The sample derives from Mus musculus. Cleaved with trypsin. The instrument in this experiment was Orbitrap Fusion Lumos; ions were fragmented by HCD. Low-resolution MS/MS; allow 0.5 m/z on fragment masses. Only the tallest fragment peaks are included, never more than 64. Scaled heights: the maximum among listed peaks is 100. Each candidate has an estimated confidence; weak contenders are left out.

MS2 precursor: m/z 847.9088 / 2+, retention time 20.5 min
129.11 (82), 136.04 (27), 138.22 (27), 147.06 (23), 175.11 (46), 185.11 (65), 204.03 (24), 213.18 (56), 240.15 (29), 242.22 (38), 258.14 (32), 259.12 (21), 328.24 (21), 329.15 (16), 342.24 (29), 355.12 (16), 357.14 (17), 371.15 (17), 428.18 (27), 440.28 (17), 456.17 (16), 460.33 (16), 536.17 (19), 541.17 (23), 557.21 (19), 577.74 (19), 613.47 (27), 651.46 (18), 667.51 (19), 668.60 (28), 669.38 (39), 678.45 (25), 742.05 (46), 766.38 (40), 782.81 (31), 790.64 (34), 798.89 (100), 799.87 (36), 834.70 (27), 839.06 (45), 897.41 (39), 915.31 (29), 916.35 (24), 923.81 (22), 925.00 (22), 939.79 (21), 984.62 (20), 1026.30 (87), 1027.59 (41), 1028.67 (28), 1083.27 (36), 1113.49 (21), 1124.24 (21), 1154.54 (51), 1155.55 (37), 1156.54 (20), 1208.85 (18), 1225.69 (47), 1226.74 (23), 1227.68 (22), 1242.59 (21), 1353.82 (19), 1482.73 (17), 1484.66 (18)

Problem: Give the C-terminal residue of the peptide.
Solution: Arginine, written R.

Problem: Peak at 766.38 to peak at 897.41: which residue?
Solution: gap=131.03; residue=methionine (M); residue mass=131.04

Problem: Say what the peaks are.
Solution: 1026.30 (y8), 185.11 (a2), 213.18 (b2), 1154.54 (y9), 1225.69 (y10), 742.05 (y12++), 175.11 (y1), 839.06 (precursor-H2O++), 766.38 (y6), 897.41 (y7), 669.38 (b6), 1155.55 (y9 iso1), 342.24 (b3), 613.47 (y10++), 1226.74 (y10 iso1), 1242.59 (b11-H2O), 577.74 (y9++), 536.17 (y4), 651.46 (b6-H2O), 440.28 (y7-H2O++), 1482.73 (y12)

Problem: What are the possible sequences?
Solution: {"IVEQAKEMTETMER": "99%"}

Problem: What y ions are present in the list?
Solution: y1, y4, y6, y7, y8, y9, y10 and y12.

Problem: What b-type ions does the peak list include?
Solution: b2, b3 and b6.

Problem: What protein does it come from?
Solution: Unconventional myosin-Va (Myo5a, Q99104), residues 1045 to 1058.

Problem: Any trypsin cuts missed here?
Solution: 1 skipped, after K6.